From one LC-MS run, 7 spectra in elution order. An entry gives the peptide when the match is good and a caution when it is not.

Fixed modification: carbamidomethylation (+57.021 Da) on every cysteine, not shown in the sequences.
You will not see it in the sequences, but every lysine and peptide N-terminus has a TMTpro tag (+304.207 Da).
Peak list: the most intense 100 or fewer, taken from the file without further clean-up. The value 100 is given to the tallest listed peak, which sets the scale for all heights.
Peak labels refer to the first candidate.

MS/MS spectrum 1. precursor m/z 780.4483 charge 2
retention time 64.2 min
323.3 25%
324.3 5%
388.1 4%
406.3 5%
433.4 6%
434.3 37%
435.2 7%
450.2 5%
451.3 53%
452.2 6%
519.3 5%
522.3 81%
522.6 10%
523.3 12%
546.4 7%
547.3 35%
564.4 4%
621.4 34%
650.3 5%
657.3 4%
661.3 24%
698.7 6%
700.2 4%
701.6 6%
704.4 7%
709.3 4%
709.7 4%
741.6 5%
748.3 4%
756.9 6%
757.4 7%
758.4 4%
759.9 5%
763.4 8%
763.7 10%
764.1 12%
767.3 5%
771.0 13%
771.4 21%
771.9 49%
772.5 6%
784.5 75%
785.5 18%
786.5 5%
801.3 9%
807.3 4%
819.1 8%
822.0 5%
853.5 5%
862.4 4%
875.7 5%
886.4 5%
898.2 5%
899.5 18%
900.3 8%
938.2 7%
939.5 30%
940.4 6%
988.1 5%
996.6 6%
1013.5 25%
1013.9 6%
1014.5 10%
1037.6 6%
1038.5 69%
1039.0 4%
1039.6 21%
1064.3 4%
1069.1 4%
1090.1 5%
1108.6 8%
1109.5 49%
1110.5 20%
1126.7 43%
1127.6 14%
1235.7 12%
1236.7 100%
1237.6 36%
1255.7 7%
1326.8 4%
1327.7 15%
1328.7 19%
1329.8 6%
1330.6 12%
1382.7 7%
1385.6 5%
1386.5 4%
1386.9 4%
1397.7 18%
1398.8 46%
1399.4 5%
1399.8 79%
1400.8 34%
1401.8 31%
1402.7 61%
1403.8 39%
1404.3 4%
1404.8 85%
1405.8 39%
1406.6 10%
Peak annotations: 522.3 (y2), 784.5 (y4), 1038.5 (b6), 451.3 (y1), 1109.5 (b7), 1126.7 (y7), 434.3 (b1), 547.3 (b2), 621.4 (y3), 939.5 (b5), 1013.5 (y6), 661.3 (b3), 771.4 (p-H2O(2+)), 1110.5 (b7 M+1), 785.5 (y4 M+1), 899.5 (y5), 1127.6 (y7 M+1), 1108.6 (y7-H2O), 900.3 (y5 M+1), 435.2 (b1 M+1), 452.2 (y1 M+1), 433.4 (y1-H2O), 996.6 (y6-NH3), 940.4 (b5 M+1), 406.3 (a1), 450.2 (y5(2+)), 519.3 (a2), 748.3 (a4)
Peptide candidates:
1. Q[+0.9840]INDYVAK 95%
Modifications: deamidation on Q1
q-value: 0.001

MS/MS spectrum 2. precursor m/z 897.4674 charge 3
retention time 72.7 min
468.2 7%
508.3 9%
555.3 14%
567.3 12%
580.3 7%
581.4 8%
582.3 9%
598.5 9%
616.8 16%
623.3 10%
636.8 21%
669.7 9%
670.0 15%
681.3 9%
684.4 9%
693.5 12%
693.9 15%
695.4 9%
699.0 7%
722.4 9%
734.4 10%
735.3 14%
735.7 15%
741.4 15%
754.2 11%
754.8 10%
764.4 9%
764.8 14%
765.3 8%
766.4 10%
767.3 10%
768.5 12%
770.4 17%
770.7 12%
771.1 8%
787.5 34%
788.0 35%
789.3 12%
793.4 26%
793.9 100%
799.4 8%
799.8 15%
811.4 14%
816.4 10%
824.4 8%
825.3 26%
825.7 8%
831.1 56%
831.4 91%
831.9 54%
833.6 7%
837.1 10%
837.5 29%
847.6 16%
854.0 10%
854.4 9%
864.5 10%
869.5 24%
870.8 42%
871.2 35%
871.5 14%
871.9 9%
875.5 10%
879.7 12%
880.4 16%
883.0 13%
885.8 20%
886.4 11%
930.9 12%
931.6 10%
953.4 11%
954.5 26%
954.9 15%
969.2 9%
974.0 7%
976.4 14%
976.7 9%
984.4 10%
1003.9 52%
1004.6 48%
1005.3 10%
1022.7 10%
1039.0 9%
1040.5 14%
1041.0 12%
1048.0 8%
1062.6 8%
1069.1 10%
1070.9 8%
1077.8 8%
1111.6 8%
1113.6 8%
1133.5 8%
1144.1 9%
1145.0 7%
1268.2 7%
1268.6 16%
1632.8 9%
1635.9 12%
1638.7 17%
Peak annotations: 1003.9 (b12(2+)), 954.5 (b11(2+)), 616.8 (b8(2+)), 880.4 (y8-H2O), 555.3 (b2), 567.3 (b7(2+)), 886.4 (b5-H2O), 837.1 (y12(2+)), 684.4 (y6), 1111.6 (b14(2+)), 1133.5 (b7), 580.3 (y5-NH3), 699.0 (b13(3+))
Peptide candidates:
1. LHYGENDVQKDVSQSSIY 75%

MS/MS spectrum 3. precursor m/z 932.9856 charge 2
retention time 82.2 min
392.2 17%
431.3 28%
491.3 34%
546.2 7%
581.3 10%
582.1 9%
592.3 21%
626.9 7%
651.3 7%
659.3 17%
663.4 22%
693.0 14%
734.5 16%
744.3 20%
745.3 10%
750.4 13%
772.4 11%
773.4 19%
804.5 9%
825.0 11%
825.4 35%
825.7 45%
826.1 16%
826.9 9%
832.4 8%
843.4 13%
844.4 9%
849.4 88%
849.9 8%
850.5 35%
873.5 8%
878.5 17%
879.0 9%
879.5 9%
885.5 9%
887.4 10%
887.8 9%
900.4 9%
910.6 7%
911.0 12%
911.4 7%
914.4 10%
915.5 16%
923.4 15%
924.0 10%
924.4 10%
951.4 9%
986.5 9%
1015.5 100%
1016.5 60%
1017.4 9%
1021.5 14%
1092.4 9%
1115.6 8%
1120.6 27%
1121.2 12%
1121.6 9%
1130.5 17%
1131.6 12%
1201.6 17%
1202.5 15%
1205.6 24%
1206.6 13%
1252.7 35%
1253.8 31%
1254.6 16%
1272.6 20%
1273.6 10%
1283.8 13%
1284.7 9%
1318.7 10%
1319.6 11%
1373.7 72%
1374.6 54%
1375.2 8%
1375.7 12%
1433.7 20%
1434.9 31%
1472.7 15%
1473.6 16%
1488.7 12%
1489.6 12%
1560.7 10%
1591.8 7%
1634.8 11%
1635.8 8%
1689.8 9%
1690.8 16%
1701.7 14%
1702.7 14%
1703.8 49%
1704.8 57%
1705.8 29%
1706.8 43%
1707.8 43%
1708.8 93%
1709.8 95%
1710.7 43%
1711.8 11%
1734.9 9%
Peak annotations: 491.3 (b2), 1434.9 (b10), 431.3 (y3), 659.3 (y5), 1690.8 (b12), 1473.6 (y12-NH3 M+1), 1472.7 (y12-NH3), 750.4 (b4), 772.4 (y6), 1319.6 (b9), 924.0 (p-H2O(2+)), 885.5 (y7), 986.5 (y8), 1115.6 (y9), 546.2 (y4), 651.3 (b3)
Peptide candidates:
1. ADCVQ[+0.9840]TLLLDQQR 40%
2. ADCVQTLLLDQQR selected as M+1 20%

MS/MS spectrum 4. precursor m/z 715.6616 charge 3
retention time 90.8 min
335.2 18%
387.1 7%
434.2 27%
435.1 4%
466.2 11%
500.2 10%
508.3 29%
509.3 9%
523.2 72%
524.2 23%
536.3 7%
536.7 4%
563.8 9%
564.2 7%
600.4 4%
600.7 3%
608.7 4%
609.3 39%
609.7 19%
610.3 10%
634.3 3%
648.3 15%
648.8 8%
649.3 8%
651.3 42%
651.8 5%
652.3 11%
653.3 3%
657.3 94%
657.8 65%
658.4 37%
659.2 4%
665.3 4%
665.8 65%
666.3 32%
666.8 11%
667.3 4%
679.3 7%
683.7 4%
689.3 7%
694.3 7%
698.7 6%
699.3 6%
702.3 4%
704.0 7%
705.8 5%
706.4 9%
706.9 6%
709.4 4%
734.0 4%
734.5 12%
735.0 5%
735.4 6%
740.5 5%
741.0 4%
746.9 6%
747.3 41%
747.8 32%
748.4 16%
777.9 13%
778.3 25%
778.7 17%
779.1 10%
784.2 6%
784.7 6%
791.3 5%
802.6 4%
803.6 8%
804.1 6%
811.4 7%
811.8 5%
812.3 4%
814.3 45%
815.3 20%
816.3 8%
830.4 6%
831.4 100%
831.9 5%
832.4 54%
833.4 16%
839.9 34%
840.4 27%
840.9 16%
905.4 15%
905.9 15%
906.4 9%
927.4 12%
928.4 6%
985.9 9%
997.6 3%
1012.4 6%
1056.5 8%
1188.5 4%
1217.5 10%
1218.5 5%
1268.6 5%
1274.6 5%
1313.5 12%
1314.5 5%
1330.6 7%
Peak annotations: 831.4 (b4), 657.3 (y10(2+)), 523.2 (y4), 665.8 (b8(2+)), 814.3 (y6), 651.3 (y5), 747.3 (b9(2+)), 839.9 (b11(2+)), 434.2 (b1), 524.2 (y4 M+1), 815.3 (y6 M+1), 609.7 (b7(2+)), 335.2 (y2), 648.3 (y10-H2O(2+)), 905.4 (b12(2+)), 927.4 (y7), 1313.5 (y10), 466.2 (y3), 1217.5 (b7), 985.9 (b13(2+)), 1056.5 (y8), 1330.6 (b8), 811.4 (b10(2+)), 689.3 (a3), 1314.5 (y10 M+1), 1218.5 (b7 M+1), 435.1 (b1 M+1), 608.7 (y9(2+))
Peptide candidates:
1. EPWNPCELYQGMCR selected as M+1 99%
Modifications: only the fixed ones
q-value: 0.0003
Protein's organism: Macaca mulatta

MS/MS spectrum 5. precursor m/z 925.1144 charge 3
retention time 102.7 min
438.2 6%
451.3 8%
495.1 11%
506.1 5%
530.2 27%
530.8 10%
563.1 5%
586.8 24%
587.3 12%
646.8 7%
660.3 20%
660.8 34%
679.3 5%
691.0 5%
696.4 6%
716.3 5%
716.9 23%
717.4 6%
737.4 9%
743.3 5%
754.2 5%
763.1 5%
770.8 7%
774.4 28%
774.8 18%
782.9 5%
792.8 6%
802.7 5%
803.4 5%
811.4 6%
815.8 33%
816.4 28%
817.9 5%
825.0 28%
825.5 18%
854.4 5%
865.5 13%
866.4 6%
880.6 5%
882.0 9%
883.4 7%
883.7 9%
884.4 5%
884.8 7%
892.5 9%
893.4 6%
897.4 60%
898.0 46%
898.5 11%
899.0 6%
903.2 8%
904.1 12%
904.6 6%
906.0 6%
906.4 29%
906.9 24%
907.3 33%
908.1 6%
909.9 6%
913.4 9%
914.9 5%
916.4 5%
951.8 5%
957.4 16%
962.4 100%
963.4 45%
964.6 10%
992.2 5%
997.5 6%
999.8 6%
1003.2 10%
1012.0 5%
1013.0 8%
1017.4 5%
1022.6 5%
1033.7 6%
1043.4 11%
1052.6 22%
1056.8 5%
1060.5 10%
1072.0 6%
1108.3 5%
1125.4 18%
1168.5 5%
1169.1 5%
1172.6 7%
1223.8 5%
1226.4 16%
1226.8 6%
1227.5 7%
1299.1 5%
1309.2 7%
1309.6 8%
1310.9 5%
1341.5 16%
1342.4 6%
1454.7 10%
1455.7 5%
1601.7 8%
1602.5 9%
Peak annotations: 962.4 (y8), 897.4 (b13-H2O(2+)), 963.4 (y8 M+1), 660.8 (b9(2+)), 815.8 (b12-H2O(2+)), 906.4 (b13(2+)), 825.0 (b12(2+)), 774.4 (b11(2+)), 530.2 (b7(2+)), 586.8 (b8(2+)), 716.9 (b10(2+)), 1125.4 (y9), 1341.5 (y11), 1226.4 (y10), 865.5 (y7), 495.1 (b6(2+)), 1454.7 (y12), 1602.5 (y13 M+1), 1601.7 (y13), 1172.6 (b8), 1342.4 (y11 M+1), 866.4 (y7 M+1), 1455.7 (y12 M+1)
Peptide candidates:
1. DNFHGLAIFLDTYPN[+0.9840]DETTER 90%
Modifications: deamidation on N15

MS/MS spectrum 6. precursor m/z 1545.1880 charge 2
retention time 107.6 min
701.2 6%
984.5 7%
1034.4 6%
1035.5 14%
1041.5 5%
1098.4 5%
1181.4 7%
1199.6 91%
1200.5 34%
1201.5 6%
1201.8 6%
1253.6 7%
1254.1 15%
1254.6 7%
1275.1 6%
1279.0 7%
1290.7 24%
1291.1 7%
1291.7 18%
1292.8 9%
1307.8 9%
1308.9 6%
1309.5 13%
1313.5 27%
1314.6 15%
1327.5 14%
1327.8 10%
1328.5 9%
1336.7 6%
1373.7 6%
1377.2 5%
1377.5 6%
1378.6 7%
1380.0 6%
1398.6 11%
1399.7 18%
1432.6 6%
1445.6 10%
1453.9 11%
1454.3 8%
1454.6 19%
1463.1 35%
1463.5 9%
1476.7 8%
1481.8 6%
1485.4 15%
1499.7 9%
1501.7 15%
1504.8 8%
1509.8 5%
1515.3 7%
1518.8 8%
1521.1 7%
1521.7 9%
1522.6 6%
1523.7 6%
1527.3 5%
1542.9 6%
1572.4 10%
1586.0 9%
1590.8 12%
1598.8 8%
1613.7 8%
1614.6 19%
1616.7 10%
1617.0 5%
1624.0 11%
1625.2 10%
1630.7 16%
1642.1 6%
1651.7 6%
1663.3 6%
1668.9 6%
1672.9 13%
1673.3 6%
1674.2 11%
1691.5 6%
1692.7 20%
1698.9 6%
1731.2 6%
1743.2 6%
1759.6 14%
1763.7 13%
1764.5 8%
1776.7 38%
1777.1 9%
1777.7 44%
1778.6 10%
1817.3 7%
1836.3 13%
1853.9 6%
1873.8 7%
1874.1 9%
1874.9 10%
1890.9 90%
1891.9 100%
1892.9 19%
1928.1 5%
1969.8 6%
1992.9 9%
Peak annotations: 1891.9 (y17 M+1), 1199.6 (y11 or b7), 1890.9 (y17), 1776.7 (b12), 1313.5 (y12), 1314.6 (y12 M+1), 1327.5 (b8), 1309.5 (b8-H2O), 1590.8 (y14), 1398.6 (b9), 1499.7 (b10), 1613.7 (b11), 1476.7 (y13), 984.5 (b5), 1481.8 (b10-H2O), 1969.8 (b14-H2O), 1098.4 (b6)
Peptide candidates:
1. WESNYNTQATNYNPGDQSTDYGIF 90%
Modifications: only the fixed ones
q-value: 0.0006
Protein's organism: Macaca mulatta

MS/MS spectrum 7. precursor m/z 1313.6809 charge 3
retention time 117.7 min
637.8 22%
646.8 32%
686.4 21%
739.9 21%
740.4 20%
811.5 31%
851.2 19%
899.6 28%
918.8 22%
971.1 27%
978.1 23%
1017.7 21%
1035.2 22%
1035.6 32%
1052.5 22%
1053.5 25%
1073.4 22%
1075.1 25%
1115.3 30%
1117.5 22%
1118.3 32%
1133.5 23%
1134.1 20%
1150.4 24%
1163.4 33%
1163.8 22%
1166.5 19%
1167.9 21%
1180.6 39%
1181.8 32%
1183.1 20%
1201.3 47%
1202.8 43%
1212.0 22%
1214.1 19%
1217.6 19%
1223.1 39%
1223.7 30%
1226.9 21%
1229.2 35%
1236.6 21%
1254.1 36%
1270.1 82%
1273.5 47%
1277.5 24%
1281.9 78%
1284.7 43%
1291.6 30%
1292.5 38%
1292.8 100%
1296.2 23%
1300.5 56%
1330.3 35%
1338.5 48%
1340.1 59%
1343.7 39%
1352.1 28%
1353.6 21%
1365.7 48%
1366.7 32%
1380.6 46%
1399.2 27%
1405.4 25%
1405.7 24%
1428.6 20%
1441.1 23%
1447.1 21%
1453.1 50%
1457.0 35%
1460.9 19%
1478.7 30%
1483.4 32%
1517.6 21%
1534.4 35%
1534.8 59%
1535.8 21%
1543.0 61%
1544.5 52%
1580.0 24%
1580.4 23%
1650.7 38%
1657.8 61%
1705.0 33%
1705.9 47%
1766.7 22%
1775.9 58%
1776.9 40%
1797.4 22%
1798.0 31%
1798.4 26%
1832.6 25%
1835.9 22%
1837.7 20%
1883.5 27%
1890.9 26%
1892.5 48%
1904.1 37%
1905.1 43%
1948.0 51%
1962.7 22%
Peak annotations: 1292.8 (b9), 1534.8 (b11), 1775.9 (b14), 1544.5 (y29(2+)), 1365.7 (y12), 1905.1 (b15 M+1), 1202.8 (y23(2+)), 1776.9 (b14 M+1), 1180.6 (y10), 1904.1 (b15), 1705.0 (b13), 1366.7 (y12 M+1), 1035.6 (b7), 1181.8 (y10 M+1), 811.5 (y7), 1478.7 (y13), 1291.6 (y11-NH3), 1405.7 (b10), 918.8 (y17(2+)), 1117.5 (y21(2+)), 1835.9 (y17), 1797.4 (b31(2+)), 1052.5 (y9), 1535.8 (b11 M+1)
Peptide candidates:
1. TSTEQLAQELEGLAQAQGNSVLGQQLQEEAHGLR selected as M+1 90%
Modifications: only the fixed ones

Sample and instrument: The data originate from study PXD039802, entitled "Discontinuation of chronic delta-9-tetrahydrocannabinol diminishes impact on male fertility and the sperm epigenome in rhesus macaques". Source species: Macaca mulatta. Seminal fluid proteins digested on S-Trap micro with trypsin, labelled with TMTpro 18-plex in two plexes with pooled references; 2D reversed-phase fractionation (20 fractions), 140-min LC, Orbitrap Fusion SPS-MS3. Sample conditions: run type: fraction series; material: seminal fluid; mixed conditions: pre-THC, moderate THC, heavy THC and post-discontinuation samples plus pooled reference. The digesting enzyme was trypsin. Measurements were performed with Orbitrap Fusion as the instrument. Low-resolution MS/MS; allow 0.5 m/z on fragment masses.